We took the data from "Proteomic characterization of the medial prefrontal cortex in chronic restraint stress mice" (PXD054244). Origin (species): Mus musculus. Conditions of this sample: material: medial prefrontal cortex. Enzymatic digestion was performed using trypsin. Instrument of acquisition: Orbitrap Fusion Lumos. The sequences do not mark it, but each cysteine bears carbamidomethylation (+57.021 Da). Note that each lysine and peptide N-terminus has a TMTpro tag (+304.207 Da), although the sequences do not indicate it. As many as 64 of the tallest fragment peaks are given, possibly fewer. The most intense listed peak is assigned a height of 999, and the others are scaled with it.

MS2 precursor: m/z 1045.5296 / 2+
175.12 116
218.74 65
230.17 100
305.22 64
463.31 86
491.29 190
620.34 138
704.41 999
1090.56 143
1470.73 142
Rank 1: WEPPADAAEDPVLGYR, good, 90%
Mods: only the fixed ones
Molecular formula: C89[13C]7H141N21[15N]2O29
Theoretical neutral mass: 2089.0441 Da
Share of listed intensity explained: 89%
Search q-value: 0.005
Source protein: Receptor-type tyrosine-protein phosphatase S (Ptprs, B0V2N1)
Organism: Mus musculus
Order taken from the database: P3-D6, A7-D10, P11-Y15
Marked peaks:
175.12 116 y1
218.74 65 ?
230.17 100 ?
305.22 64 ?
463.31 86 a1
491.29 190 b1
620.34 138 b2
704.41 999 y6
1090.56 143 y10
1470.73 142 y14